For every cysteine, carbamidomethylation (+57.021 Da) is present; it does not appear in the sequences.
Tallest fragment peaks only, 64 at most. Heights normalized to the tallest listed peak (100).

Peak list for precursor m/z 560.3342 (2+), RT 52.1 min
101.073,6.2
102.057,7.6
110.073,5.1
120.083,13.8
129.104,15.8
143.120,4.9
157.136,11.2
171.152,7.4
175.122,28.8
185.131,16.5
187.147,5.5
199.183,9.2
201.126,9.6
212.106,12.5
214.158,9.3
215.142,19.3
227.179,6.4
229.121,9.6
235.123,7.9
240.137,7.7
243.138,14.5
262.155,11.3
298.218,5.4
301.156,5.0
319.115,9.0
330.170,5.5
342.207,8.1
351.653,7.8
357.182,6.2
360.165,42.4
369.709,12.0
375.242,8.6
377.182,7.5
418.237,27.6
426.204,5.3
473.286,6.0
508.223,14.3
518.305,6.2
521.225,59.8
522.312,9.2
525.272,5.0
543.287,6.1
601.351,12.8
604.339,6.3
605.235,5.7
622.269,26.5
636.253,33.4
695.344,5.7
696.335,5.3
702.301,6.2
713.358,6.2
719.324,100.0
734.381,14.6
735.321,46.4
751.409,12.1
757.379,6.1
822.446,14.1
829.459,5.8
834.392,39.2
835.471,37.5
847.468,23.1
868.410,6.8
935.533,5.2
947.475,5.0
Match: LAIAFGTDIAK
Estimated confidence: 90%
Not ruled out: none close
Mods: none
Formula: C52H86N12O15
Precursor mass error: +18.1 ppm
Matched intensity: 14%
Cleavages seen: 4 of 10
Measured neutral mass: 1118.654 Da
Fragment matches: b2 = 185.131 | y1-H2O = 129.104 | y7-NH3 = 734.381 | y8 = 822.446 | Imm-F = 120.083 | y7 = 751.409 | a2 = 157.136 | y2-NH3 = 201.126 | y6 = 604.339 | b3 = 298.218 | y9 = 935.533

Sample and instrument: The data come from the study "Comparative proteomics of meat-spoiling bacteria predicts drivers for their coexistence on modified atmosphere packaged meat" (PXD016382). The sample: material: bacterial cells; medium: meat simulation medium; time: exponential growth phase. Digested with trypsin. The peptide ions were fragmented by HCD; the mass spectrometer was Q Exactive HF-X.